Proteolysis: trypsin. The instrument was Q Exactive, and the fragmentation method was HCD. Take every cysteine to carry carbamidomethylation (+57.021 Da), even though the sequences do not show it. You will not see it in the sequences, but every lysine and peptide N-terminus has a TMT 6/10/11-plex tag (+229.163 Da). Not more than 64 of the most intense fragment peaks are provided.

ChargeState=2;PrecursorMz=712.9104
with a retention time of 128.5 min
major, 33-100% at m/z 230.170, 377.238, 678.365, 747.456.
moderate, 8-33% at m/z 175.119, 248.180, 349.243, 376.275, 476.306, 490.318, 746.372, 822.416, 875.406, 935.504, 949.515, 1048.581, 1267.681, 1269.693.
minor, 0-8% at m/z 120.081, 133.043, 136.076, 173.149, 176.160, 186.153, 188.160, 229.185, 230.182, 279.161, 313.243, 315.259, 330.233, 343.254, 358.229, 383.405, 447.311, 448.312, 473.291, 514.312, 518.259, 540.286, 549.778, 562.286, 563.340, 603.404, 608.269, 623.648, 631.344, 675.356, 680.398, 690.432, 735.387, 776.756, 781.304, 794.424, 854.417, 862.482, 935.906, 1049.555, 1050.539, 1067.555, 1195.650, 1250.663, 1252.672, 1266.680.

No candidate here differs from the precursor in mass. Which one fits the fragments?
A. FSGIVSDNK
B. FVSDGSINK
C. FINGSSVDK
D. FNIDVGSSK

Selected: B, FVSDGSINK. Matched b and y ions: 6 for A, 15 for B, 6 for C and 4 for D.

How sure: very high, 99%
Assigned peaks: imm F (120.081); cleaved tag (230.170); a1 (349.243); y1 (376.275); b1 (377.238); a2 (448.312); y2-NH3 (473.291); b2 (476.306); y2 (490.318); b3 (563.340); y3 (603.404); b4 (678.365); y4 (690.432); b5 (735.387); y5 (747.456); a6 (794.424); b6 (822.416); y6 (862.482); b7 (935.504); y7 (949.515); y8 (1048.581)